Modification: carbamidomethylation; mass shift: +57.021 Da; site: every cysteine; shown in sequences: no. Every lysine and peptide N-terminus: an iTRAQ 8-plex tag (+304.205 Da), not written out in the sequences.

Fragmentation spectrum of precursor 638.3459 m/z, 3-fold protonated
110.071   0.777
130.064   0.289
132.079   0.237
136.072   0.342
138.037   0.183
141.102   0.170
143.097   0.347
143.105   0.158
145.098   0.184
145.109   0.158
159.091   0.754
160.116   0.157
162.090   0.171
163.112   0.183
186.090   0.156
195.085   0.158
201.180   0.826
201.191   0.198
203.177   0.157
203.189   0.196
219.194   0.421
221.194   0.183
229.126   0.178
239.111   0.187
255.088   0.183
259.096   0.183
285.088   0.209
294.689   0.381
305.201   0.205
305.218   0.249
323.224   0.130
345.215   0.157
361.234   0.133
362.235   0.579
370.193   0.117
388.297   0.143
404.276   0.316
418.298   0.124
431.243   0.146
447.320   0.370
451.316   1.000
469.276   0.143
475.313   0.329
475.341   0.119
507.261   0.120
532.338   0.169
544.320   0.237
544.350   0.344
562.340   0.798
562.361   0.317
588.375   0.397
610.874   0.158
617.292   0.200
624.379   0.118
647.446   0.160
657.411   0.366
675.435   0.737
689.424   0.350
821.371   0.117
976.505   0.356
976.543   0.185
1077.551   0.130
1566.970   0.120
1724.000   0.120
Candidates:
- GLSIWDTFTHK, 0.99
PTMs: only the fixed ones | Calculated mass: 1912.0668 Da | Intensity explained: 43% | Bond coverage: 8 of 10 | Organism: Arachis hypogaea | Measured neutral mass: 1912.016 Da | Residues whose order the peaks leave open: W5-D6, T7-F8
Assignments: 110.07 is immonium H | 159.09 is immonium W | 239.11 is internal-TH | 294.69 is y2++ | 345.22 is y3++ | 362.24 is b1+ | 447.32 is a2+ | 451.32 is y1+ | 469.28 is y5++ | 475.31 is b2+ | 544.35 is b3-H2O+ | 562.36 is b3+ | 588.38 is y2+ | 647.45 is a4+ | 657.41 is b4-H2O+ | 675.44 is b4+ | 689.42 is y3+ | 976.54 is b6+

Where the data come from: This one is from Arachis hypogaea. Recorded for this sample: run type: fraction series; material: shell; extract: high-pH reversed-phase peptide fraction; itraq channels: mixed treatment conditions. Digested with trypsin. The instrument used was TripleTOF 5600.